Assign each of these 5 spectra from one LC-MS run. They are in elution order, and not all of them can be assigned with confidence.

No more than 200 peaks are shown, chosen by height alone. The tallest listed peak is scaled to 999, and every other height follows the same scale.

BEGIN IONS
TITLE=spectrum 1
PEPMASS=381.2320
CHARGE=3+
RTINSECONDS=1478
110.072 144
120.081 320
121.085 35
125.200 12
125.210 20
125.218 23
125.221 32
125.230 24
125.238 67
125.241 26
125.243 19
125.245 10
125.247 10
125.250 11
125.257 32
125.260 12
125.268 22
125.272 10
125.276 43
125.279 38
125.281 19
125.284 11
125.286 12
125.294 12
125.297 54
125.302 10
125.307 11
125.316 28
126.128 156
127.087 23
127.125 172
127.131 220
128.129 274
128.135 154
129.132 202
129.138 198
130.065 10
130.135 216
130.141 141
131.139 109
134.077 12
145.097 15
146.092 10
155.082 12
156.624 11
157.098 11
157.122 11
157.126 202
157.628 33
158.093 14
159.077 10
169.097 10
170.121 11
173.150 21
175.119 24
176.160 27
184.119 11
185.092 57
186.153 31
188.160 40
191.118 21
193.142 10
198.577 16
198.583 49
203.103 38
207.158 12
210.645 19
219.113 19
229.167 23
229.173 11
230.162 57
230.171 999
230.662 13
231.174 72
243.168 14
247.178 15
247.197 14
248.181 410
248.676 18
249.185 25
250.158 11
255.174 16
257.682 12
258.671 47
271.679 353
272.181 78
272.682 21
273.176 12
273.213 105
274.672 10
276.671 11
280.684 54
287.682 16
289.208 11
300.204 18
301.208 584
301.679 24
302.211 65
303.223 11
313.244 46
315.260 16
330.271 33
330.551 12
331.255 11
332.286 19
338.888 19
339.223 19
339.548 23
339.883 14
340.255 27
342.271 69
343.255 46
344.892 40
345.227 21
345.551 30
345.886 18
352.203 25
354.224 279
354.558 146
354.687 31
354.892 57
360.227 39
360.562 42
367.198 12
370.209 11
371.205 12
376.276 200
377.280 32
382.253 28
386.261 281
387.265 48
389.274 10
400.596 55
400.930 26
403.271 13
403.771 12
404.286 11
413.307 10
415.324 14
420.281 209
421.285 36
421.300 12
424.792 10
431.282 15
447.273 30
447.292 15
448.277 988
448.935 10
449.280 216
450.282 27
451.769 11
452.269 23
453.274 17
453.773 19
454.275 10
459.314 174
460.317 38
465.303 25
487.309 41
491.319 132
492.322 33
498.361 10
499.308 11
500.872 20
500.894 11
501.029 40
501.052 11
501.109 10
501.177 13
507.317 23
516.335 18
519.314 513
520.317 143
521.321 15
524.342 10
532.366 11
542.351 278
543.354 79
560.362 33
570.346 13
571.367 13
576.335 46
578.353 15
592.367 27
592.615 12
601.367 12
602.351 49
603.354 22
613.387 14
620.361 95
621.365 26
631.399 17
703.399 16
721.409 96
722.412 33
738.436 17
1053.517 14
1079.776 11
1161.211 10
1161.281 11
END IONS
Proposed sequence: unassigned

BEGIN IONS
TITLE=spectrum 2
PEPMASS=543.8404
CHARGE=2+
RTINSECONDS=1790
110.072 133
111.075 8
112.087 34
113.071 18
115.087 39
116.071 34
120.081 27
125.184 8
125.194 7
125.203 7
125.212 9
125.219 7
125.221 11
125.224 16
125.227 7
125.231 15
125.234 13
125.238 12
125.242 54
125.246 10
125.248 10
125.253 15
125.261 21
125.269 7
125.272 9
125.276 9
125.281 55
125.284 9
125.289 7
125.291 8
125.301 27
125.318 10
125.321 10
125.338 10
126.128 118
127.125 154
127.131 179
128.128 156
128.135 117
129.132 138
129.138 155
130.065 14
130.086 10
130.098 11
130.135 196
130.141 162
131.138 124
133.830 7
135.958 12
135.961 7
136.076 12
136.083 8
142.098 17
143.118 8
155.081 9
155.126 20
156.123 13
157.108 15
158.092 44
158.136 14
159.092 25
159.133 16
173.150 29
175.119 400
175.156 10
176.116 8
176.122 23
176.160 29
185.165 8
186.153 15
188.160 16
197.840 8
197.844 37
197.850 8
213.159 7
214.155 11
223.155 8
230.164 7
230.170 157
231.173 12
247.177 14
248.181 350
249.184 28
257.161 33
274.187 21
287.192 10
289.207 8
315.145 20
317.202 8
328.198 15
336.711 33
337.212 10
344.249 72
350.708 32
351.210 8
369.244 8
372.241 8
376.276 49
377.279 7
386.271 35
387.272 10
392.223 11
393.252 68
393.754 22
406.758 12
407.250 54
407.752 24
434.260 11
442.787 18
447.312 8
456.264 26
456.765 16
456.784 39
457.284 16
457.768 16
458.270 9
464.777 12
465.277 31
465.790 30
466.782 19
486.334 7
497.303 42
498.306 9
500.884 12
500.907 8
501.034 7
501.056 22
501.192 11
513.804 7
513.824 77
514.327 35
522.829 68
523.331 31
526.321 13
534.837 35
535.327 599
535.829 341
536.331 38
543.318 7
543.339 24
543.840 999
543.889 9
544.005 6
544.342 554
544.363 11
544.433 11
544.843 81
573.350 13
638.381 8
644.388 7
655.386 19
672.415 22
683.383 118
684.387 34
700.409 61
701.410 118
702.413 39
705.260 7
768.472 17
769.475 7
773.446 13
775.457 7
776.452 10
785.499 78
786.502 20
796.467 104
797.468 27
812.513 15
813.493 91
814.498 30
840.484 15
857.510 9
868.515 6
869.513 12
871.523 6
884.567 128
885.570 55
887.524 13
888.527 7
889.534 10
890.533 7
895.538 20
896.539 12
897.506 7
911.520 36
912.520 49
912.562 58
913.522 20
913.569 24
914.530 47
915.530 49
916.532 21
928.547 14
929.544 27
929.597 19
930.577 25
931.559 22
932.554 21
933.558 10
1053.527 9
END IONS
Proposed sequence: no confident match

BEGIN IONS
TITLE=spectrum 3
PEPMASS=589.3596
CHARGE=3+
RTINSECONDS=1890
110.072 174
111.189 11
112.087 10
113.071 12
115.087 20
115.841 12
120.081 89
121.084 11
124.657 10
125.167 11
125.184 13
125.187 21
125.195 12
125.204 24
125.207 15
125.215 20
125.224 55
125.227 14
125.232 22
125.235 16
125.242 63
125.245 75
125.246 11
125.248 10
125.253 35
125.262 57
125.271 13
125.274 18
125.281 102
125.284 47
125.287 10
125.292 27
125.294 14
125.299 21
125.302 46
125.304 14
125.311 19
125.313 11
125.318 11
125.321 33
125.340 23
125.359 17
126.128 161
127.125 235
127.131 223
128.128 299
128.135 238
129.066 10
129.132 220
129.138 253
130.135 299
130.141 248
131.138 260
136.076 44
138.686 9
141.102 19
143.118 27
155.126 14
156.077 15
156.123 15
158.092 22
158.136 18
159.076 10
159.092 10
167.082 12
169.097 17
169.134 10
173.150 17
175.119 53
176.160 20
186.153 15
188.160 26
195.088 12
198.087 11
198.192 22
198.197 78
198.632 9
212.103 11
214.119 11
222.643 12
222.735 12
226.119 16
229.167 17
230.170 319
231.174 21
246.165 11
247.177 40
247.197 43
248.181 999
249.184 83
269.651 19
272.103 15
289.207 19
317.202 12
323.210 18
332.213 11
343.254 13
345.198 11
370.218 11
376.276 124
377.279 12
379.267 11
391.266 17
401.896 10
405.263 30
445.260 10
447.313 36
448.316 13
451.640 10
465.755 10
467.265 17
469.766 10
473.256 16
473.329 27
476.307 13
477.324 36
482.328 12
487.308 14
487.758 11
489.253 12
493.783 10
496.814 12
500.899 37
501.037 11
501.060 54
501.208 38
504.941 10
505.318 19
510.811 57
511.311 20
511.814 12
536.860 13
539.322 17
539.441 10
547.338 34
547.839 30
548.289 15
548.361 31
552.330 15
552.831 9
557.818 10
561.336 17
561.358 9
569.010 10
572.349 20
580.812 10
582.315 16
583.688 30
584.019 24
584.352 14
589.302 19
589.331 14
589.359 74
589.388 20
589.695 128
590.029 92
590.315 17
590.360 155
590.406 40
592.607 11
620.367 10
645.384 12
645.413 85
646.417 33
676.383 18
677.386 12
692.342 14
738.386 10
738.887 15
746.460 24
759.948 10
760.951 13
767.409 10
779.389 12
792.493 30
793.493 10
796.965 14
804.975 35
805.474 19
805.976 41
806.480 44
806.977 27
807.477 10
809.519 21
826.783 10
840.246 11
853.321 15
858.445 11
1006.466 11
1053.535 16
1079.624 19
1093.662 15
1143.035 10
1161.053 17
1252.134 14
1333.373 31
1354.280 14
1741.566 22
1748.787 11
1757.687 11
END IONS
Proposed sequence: [+229.1629]-LRPVNPNTPATK[+229.1629]
Probability: 80%
Assignments: 230.170 [tag ion], 128.128 [tag reporter], 130.135 [tag reporter], 131.138 [tag reporter], 129.138 [tag reporter], 130.141 [tag reporter], 128.135 [tag reporter], 127.125 [tag reporter], 127.131 [tag reporter], 129.132 [tag reporter], 126.128 [tag reporter], 590.360 [p 3+ 3rd isotope], 589.695 [p 3+ isotope], 376.276 [y1], 590.029 [p 3+ 2nd isotope], 645.413 [y4], 589.359 [p 3+], 510.811 [b7 2+], 477.324 [y2], 646.417 [y4 isotope], 548.361 [y3], 792.493 [b5-NH3], 583.688 [p-NH3 3+], 405.263 [b5 2+], 584.019 [p-NH3 3+ isotope], 746.460 [y5], 809.519 [b5], 231.174 [tag ion isotope], 511.311 [b7 2+ isotope], 323.210 [y4 2+], 561.336 [b8 2+], 552.330 [b8-H2O 2+], 584.352 [p-NH3 3+ 2nd isotope], 343.254 [b1], 511.814 [b7 2+ 2nd isotope], 377.279 [y1 isotope], 482.328 [b2-NH3], 645.384 [b10 2+], 112.087 [imm. R-NH3], 793.493 [b5-NH3 isotope], 552.831 [b8-H2O 2+ isotope]

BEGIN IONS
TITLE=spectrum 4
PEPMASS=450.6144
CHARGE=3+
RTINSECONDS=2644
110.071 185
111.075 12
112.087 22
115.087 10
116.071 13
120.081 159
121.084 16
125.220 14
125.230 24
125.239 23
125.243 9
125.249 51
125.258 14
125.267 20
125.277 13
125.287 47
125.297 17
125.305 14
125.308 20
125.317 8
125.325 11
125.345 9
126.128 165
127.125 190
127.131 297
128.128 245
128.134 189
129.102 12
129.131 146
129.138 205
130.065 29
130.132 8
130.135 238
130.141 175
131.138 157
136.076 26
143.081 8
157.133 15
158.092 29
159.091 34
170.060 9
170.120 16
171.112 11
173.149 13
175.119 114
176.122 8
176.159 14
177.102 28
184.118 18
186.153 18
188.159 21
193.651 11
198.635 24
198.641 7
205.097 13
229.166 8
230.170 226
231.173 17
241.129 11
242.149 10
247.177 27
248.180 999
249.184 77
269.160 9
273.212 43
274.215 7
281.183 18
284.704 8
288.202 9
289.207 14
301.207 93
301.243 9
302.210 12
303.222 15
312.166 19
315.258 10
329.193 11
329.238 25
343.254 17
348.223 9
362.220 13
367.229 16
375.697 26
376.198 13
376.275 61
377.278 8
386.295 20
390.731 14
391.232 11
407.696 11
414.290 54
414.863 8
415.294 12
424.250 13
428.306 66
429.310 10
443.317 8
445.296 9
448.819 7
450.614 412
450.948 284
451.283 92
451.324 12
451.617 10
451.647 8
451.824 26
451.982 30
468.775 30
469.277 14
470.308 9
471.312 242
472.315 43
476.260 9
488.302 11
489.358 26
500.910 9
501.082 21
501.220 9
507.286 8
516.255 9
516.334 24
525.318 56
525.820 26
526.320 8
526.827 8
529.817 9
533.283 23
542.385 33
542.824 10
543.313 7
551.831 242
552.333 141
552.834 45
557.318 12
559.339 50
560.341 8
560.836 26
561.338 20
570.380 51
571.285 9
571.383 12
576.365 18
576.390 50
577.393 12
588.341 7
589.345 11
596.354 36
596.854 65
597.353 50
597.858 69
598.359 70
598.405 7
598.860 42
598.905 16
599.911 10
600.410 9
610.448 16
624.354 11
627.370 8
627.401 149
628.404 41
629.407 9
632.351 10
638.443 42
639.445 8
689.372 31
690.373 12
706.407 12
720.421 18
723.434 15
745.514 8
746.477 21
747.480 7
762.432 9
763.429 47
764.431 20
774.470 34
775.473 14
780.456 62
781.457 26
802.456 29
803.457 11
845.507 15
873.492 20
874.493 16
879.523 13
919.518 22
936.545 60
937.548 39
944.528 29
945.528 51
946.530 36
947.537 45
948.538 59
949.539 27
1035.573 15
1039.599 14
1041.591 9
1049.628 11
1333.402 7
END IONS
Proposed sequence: unidentified

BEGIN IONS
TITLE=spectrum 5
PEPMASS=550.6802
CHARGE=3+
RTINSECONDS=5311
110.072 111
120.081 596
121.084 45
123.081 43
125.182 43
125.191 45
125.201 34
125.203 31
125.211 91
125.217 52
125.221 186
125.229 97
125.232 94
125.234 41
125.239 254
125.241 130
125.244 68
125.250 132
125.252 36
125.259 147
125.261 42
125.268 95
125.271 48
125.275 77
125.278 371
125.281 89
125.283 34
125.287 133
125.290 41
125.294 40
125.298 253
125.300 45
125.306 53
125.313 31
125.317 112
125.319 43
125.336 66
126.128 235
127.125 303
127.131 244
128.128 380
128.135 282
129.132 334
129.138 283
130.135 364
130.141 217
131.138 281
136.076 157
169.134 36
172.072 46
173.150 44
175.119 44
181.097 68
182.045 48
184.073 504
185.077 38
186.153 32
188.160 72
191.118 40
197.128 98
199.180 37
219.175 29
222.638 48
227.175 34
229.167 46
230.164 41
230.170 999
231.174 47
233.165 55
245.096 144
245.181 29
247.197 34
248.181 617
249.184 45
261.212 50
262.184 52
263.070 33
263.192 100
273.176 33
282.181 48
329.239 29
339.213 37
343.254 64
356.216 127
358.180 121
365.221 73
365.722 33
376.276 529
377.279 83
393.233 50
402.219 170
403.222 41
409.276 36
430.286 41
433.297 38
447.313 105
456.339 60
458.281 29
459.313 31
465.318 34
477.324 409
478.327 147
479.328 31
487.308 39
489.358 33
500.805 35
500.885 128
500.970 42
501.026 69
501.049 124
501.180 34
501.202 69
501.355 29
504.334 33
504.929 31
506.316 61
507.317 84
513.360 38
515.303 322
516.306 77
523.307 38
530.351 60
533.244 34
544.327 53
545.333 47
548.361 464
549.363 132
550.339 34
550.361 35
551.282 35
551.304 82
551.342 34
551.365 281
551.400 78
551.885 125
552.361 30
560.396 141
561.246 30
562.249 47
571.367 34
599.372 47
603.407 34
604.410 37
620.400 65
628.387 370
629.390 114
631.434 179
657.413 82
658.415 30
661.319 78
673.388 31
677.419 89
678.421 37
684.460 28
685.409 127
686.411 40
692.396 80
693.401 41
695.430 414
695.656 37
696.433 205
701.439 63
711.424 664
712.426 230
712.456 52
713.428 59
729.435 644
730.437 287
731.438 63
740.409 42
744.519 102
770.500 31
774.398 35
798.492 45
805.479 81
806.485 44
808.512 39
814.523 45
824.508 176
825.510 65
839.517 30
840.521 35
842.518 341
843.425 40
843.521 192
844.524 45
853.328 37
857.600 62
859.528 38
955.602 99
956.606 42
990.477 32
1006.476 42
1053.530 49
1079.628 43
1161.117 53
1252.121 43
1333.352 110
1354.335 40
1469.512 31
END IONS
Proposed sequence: [+229.1629]-GDILTIIFATK[+229.1629]
Probability: 99%
Error: +1.1 ppm | Explained intensity: 52% | Organism: Gadus morhua
Assignments: 230.170 [tag ion], 711.424 [b5-H2O], 729.435 [b5], 120.081 [imm. F], 376.276 [y1], 548.361 [y3], 695.430 [y4], 477.324 [y2], 128.128 [tag reporter], 628.387 [b4], 130.135 [tag reporter], 842.518 [b6], 129.132 [tag reporter], 515.303 [b3], 127.125 [tag reporter], 730.437 [b5 isotope], 129.138 [tag reporter], 128.135 [tag reporter], 131.138 [tag reporter], 127.131 [tag reporter], 126.128 [tag reporter], 712.426 [b5-H2O isotope], 130.141 [tag reporter], 696.433 [y4 isotope], 843.521 [b6 isotope], 824.508 [b6-H2O], 402.219 [b2], 478.327 [y2 isotope], 549.363 [y3 isotope], 629.390 [b4 isotope], 955.602 [b7], 677.419 [y4-H2O], 377.279 [y1 isotope], 516.306 [b3 isotope], 825.510 [p 2+], 701.439 [a5], 731.438 [b5 2nd isotope], 530.351 [y3-H2O], 713.428 [b5-H2O 2nd isotope], 231.174 [tag ion isotope], 814.523 [a6], 844.524 [b6 2nd isotope], 121.084 [imm. F isotope], 956.606 [b7 isotope], 403.222 [b2 isotope], 487.308 [a3], 808.512 [y5], 678.421 [y4-H2O isotope], 339.213 [y4-H2O 2+], 459.313 [y2-H2O], 479.328 [y2 2nd isotope]

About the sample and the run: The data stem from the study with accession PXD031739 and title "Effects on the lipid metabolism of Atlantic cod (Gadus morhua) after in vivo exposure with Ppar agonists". Organism of origin: Gadus morhua. Sample details: material: liver. Digestion was done with trypsin. Setup: Q Exactive, HCD.